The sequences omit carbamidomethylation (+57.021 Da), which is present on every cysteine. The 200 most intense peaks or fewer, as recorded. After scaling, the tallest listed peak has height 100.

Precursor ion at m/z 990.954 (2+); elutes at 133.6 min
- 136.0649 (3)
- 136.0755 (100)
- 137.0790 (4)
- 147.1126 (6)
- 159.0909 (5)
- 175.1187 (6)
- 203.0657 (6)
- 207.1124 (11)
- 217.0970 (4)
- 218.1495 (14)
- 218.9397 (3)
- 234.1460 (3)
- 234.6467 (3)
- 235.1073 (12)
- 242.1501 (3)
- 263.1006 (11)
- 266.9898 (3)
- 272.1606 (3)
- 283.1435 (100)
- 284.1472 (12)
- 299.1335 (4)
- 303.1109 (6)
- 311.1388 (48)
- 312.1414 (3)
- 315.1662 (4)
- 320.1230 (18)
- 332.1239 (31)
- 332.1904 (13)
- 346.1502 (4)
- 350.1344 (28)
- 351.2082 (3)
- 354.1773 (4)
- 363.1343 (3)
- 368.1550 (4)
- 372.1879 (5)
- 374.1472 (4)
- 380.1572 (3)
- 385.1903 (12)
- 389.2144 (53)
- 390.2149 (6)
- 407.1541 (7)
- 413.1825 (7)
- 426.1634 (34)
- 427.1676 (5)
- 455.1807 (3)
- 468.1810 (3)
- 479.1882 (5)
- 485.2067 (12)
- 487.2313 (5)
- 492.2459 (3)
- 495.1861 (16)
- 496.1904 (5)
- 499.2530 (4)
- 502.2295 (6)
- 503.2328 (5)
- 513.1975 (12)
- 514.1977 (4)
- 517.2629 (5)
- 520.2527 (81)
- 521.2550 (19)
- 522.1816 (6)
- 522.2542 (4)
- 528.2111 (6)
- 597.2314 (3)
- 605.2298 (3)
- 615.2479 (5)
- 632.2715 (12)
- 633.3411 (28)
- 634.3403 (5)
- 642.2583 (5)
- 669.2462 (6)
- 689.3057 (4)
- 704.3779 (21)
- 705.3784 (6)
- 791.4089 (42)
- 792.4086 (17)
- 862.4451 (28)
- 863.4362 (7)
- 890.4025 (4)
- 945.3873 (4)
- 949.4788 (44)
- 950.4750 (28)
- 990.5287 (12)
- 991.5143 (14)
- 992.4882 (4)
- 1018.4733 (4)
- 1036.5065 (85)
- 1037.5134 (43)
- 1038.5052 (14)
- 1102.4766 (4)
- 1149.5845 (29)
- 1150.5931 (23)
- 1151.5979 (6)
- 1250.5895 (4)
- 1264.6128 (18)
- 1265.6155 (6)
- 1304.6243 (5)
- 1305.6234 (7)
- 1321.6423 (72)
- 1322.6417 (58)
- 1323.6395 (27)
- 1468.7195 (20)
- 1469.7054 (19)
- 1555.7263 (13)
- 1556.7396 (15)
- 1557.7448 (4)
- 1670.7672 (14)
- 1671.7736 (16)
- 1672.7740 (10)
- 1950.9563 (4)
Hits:
#1 YFDSFGDLSSASAIMGNAK (confident, 99%)
Monoisotopic mass: 1979.8935 Da
Matched intensity: 84%
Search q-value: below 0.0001
Precursor neutral mass: 1979.893 Da
Ion assignments:
- y(1), 147.11
- y(2), 218.15
- y(3), 332.19
- y(4), 389.21
- y(5), 520.25
- y(6), 633.34
- y(7), 704.38
- y(8), 791.41
- y(9), 862.45
- y(10), 949.48
- y(11), 1036.51
- y(12), 1149.58
- y(13), 1264.61
- y(14), 1321.64
- y(15), 1468.72
- y(16), 1555.73
- y(17), 1670.77
- b(2), 311.14
- b(3), 426.16
- b(4), 513.20
- b(8), 945.39
- y(3)-NH3, 315.17
- y(4)-NH3, 372.19
- y(14)-NH3, 1304.62
- b(4)-H2O, 495.19
- b(5)-H2O, 642.26
- a(2), 283.14
- internal-DS, 203.07
- internal-SF-CO, 207.11
- internal-SF-H2O, 217.10
- internal-SF, 235.11
- internal-FD, 263.10
- internal-SAI, 272.16
- internal-MGN, 303.11
- internal-FGD, 320.12
- internal-FDS-H2O, 332.12
- internal-FDS, 350.13
- internal-MGNA, 374.15
- internal-DSFG, 407.15
- imm(Y), 136.08
- imm(Y) 13C, 137.08
- a(2) 13C, 284.15
- b(2) 13C, 312.14
- y(4) 13C, 390.21
- b(3) 13C, 427.17
- b(4)-H2O 13C, 496.19
- b(4) 13C, 514.20
- y(5) 13C, 521.26
- y(5) 13C2, 522.25
- y(6) 13C, 634.34
- y(7) 13C, 705.38
- y(8) 13C, 792.41
- y(10) 13C, 950.48
- y(11) 13C, 1037.51
- y(12) 13C, 1150.59
- y(12) 13C2, 1151.60
- y(13) 13C, 1265.62
- y(14)-NH3 13C, 1305.62
- y(14) 13C, 1322.64
- y(14) 13C2, 1323.64
- y(16) 13C, 1556.74
- y(16) 13C2, 1557.74
- y(17) 13C, 1671.77
- y(17) 13C2, 1672.77

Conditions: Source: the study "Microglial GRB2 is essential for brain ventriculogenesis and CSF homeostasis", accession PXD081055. Sample origin: Mus musculus. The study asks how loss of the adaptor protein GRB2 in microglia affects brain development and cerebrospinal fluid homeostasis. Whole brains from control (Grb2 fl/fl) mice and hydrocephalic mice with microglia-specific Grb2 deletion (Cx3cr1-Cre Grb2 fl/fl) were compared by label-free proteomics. Sample details: material: whole brain; genotype: microglia-specific Grb2 knockout (Cx3cr1-Cre Grb2 fl/fl); health: hydrocephalus. Proteolysis: trypsin. Acquisition details: instrument Q Exactive Plus, fragmentation HCD.